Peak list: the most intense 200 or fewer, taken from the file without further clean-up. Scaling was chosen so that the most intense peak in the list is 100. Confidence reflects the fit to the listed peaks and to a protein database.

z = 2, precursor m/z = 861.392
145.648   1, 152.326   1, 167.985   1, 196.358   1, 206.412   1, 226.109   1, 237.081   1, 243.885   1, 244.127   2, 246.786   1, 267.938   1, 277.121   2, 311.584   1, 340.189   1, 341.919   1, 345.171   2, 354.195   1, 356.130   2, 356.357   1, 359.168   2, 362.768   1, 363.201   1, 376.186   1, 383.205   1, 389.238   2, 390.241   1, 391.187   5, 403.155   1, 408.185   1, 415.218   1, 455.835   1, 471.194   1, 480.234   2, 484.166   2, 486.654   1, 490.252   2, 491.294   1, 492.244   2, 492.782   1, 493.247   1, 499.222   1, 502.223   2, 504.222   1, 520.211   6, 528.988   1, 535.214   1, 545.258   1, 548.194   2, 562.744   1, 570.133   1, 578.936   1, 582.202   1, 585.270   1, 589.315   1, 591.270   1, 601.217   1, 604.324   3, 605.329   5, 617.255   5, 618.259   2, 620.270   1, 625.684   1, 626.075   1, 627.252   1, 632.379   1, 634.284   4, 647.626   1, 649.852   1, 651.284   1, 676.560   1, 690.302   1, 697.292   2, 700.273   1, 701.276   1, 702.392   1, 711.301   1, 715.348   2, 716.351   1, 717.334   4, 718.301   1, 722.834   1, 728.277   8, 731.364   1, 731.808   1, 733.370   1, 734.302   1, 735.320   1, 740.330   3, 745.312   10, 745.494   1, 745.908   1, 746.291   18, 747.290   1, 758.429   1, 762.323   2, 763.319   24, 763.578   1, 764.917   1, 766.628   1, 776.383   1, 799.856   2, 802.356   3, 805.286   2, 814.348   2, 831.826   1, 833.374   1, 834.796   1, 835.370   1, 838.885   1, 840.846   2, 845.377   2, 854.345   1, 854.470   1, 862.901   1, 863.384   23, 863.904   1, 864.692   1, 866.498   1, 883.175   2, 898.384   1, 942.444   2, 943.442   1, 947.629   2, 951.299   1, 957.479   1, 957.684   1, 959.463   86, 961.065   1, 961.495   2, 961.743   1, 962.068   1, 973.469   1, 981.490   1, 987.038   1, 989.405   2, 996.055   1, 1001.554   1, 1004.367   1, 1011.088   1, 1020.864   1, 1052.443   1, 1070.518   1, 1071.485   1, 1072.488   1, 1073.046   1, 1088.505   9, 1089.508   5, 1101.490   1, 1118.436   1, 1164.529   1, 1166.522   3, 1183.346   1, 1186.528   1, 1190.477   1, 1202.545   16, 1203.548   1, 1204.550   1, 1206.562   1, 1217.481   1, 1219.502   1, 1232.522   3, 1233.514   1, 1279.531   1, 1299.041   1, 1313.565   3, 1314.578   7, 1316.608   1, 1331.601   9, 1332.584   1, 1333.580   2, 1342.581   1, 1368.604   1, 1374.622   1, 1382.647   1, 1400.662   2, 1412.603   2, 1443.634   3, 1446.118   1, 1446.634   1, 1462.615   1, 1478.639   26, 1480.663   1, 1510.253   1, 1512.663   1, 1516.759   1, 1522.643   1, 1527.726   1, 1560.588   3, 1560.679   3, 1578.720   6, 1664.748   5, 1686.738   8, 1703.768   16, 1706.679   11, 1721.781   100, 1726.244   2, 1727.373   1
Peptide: GSVFENEPEENTLEK, confident, 99%
Modifications: none | Intensity explained: 62% | Backbone bonds with an ion: 11 of 14 | From protein: NUC153 domain-containing protein (PDIGIT_LOCUS15322, A0A9W4UVA1) | Position in protein: 495-509 | Taxon: Periconia digitata | Precursor neutral mass: 1720.769 Da | Residues the ladder does not order: S2-V3, P8-E9, E14-K15
Interpreted peaks: 389.24 = y3, 604.32 = y5, 733.37 = y6, 959.46 = y8, 480.23 = y8++, 1088.51 = y9, 1202.55 = y10, 1331.60 = y11, 1478.64 = y12, 1664.75 = y14, 244.13 = b3, 391.19 = b4, 634.28 = b6, 763.32 = b7, 989.41 = b9, 1118.44 = b10, 1232.52 = b11, 1446.63 = b13, 715.35 = y6-H2O, 845.38 = y7-NH3, 942.44 = y8-NH3, 1071.49 = y9-NH3, 1313.57 = y11-H2O, 1314.58 = y11-NH3, 1560.68 = y13-NH3, 502.22 = b5-H2O, 617.26 = b6-NH3, 745.31 = b7-H2O, 746.29 = b7-NH3, 363.20 = a4, 1721.78 = p, 376.19 = int(VFE), 390.24 = y3 iso1, 618.26 = b6-NH3 iso1, 716.35 = y6-H2O iso1, 747.29 = b7-NH3 iso1, 943.44 = y8-NH3 iso1, 1072.49 = y9-NH3 iso1, 1089.51 = y9 iso1, 1203.55 = y10 iso1

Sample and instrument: The material is from Periconia digitata. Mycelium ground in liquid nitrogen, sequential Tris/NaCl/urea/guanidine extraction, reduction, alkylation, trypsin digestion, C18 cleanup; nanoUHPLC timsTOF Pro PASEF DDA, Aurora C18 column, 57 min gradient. Experimental condition: strain: Y3 (CNCM I-4278); material: mycelium. Peptides were generated by digestion with trypsin. Instrument = timsTOF Pro.